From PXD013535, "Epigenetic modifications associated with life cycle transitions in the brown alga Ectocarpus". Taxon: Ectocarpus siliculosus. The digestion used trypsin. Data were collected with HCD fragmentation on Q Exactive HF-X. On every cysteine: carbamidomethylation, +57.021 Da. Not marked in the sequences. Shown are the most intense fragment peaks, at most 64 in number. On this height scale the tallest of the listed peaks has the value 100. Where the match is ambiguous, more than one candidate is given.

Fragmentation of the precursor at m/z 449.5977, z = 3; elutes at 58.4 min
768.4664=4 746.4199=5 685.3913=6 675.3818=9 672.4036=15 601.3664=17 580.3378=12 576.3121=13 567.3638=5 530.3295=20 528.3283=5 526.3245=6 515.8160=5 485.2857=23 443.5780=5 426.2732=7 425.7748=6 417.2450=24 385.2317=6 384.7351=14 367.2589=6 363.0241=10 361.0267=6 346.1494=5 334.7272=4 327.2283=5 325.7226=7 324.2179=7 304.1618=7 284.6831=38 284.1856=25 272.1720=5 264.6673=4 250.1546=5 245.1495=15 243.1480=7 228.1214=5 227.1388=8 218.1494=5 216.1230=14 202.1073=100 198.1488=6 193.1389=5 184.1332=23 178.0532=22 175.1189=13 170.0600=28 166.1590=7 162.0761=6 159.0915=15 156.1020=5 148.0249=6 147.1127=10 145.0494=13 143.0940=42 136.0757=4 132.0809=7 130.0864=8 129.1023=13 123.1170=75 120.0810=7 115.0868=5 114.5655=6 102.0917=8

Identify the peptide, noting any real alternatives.
KAFATGVAALLER - firm, 99%

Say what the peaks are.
{"y3": 417.2450, "y4": 530.3295, "y5": 601.3664, "y6": 672.4036, "b6": 576.3121, "y1": 175.1189, "b7": 675.3818, "y2": 304.1618, "imm F": 120.0810, "b8": 746.4199}